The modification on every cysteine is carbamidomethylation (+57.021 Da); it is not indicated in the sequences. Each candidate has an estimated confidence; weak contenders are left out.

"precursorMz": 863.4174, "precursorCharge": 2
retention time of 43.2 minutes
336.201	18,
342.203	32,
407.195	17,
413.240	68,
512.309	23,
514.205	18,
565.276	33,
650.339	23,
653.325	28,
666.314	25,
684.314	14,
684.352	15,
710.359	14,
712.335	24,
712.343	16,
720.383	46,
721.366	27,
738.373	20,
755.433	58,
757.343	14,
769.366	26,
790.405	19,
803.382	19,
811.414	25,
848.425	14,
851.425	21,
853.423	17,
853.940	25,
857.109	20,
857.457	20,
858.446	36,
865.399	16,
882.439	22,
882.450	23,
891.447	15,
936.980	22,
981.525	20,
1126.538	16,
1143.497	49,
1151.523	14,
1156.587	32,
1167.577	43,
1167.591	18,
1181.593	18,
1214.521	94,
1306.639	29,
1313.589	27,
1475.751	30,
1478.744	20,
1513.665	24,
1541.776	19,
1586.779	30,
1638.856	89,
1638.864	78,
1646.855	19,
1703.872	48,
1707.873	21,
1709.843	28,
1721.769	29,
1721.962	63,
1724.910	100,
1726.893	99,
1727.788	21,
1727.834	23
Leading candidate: LVEAVADYDETLMEK
Match confidence: confident
Modifications: none; Monoisotopic mass: 1724.8179 Da; Mass error: +1.4 ppm; Explained intensity: 19%; Bond coverage: 7 of 14; Protein: Elongation factor G (fusA, A0A3M7LG00); Taxon: Chryseobacterium nematophagum; Order taken from the database: L1-V2, D7-Y8, D9-L12, M13-K15
Identified fragments: b3 (342.203), y3 (407.195), b4 (413.240), b5 (512.309), y12-NH3 2+ (684.314), y13 2+ (757.343), y7 (865.399), y9 (1143.497), y10 (1214.521), y11 (1313.589), y13 (1513.665)
Probable co-eluting peptide: VVHDNFGIVEGLM(ox)TTVHATTATQK (3+), giving b3 (336.201), b5 (565.276), b6 (712.343), b7 (769.366), b8 (882.450), b11 (1167.577), y14 (1475.751), y16 (1703.872)

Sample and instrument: The sample originates from Chryseobacterium nematophagum. Experimental condition: material: culture supernatant (secreted proteins); time: overnight culture; extract: TCA precipitation. The proteins underwent trypsin digestion. Spectra were acquired on timsTOF HT.